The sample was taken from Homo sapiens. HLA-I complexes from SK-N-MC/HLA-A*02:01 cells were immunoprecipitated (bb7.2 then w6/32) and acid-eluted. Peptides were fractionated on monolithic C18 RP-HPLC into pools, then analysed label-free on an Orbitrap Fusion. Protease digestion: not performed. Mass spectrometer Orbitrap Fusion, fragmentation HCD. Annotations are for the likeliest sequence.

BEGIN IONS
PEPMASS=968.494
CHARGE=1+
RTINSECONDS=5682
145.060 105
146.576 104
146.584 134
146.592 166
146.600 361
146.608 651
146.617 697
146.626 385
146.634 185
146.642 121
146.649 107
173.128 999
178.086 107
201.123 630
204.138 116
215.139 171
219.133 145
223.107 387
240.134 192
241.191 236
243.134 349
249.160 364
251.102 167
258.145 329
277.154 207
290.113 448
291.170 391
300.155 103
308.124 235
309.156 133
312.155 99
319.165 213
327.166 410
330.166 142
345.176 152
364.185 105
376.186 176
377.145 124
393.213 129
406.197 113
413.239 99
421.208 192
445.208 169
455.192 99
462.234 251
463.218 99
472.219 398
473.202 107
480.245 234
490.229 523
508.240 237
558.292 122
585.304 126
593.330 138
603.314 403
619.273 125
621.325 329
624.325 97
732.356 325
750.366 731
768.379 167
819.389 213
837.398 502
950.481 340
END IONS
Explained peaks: 219.133 is y2; 624.325 is y5; 768.379 is y7; 201.123 is b2; 258.145 is b3; 345.176 is b4; 508.240 is b5; 621.325 is b6; 750.366 is b7; 837.398 is b8; 330.166 is y3-H2O; 327.166 is b4-H2O; 490.229 is b5-H2O; 603.314 is b6-H2O; 732.356 is b7-H2O; 819.389 is b8-H2O; 173.128 is a2; 480.245 is a5; 593.330 is a6; 950.481 is p-H2O; 290.113 is int GSY-H2O; 308.124 is int GSY; 364.185 is int SYL; 406.197 is int YLE; 421.208 is int LGSY
Likeliest peptide: SLGSYLESL
Reliability: secure
Modifications: none
Molecular formula: C43H69N9O16
Theoretical neutral mass: 967.4862 Da
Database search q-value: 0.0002
Protein match: PRELI domain containing protein 3A (PRELID3A, Q96N28)